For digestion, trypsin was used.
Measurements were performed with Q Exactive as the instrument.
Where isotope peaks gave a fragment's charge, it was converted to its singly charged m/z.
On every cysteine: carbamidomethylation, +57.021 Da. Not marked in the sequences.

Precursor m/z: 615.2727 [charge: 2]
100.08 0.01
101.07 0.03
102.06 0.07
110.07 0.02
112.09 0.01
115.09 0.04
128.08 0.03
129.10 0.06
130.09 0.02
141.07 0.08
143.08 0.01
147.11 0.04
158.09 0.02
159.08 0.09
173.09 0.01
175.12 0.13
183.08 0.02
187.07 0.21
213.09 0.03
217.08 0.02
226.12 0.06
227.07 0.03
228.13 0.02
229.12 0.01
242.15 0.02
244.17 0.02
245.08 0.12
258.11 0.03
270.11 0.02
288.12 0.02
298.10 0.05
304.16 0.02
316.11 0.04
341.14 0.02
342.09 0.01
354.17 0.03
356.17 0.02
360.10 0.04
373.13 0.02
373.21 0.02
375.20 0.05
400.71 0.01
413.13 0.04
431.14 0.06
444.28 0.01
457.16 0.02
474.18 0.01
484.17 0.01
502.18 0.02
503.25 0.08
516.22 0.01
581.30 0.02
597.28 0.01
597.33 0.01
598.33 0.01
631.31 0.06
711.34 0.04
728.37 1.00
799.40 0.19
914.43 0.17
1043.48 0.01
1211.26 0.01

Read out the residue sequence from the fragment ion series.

The uncharged mass of the precursor at m/z 615.2727 (2+) is 1228.531 Da.

y series read C-terminus first; origin at water plus a proton (19.018):
y1 175.12: +156.10 = R
y2 304.16: +129.04 = E
y3 375.20: +71.04 = A
y4 503.25: +128.05 = Q
y5 631.31: +128.06 = Q
y6 728.37: +97.06 = P
y7 799.40: +71.03 = A
y8 914.43: +115.03 = D
y9 1043.48: +129.05 = E
From the last y ion up to MH+: 186.06 = perhaps A + D, or E + G (order unknown)

We read the b series from the N-terminus, starting from a proton (1.007):
b ion 187.07: +186.06 = perhaps W, or A + D, or E + G (order unknown)
b ion 316.11: +129.04 = E
b ion 431.14: +115.03 = D
b ion 502.18: +71.04 = A

So far the sequence reads [186.06 Da]EDAPQQAER, with masses in place of the unread parts.

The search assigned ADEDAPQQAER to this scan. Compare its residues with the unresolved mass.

Gap 186.06 -> AD (186.064)
Total: 1228.532 Da calculated, 1228.531 Da from the precursor.

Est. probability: 99%
Identified fragments: {"728.37": "y6", "187.07": "b2", "799.40": "y7", "914.43": "y8", "175.12": "y1", "245.08": "int DE", "159.08": "a2", "503.25": "y4", "102.06": "immonium E", "431.14": "b4", "226.12": "int PQ", "631.31": "y5", "298.10": "b3-H2O", "375.20": "y3", "360.10": "int DED", "316.11": "b3", "413.13": "b4-H2O", "711.34": "y6-NH3", "227.07": "int DE-H2O", "354.17": "int PQQ", "101.07": "immonium Q", "502.18": "b5", "217.08": "int DE-CO", "158.09": "y1-NH3", "356.17": "y6-NH3 2+", "304.16": "y2", "288.12": "a3", "112.09": "immonium R-NH3", "1043.48": "y9", "342.09": "int DED-H2O", "484.17": "b5-H2O"}